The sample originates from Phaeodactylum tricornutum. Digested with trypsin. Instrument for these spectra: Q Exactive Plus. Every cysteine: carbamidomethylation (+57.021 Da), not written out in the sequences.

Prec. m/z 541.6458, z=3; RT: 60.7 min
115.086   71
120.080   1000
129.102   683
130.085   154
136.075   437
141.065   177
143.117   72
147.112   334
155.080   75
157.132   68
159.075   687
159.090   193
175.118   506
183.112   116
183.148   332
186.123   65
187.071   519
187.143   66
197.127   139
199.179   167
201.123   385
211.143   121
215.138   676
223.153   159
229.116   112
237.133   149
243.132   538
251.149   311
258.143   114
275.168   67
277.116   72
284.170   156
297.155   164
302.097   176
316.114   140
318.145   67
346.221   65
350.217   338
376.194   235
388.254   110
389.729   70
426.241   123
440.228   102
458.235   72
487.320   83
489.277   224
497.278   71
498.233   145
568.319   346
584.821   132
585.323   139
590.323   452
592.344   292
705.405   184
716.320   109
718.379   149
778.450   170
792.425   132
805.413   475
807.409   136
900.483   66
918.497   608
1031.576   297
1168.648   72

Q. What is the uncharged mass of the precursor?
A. Neutral mass = 3 × (m/z − 1.00728) = 1621.916 Da.

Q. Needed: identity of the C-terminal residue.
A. Arginine (R)

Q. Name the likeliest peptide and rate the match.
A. IELVHLLSQTLNSR
Confidence: secure
Other contenders: none found

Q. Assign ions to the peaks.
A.
215.138,a2
918.497,y8
243.132,b2
175.118,y1
805.413,y7
590.323,y5
350.217,internal LVH
1031.576,y9
592.344,b5
376.194,y3
489.277,y4
718.379,y6
585.323,y10++ 13C
584.821,y10++
1168.648,y10
900.483,y8-H2O

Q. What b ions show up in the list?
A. b2 and b5.

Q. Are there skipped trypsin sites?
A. No.

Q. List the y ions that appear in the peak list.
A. y1, y3, y4, y5, y6, y7, y8, y9 and y10.

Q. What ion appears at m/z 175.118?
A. m/z 175.118 is y1: the last residue (R), charge 1+.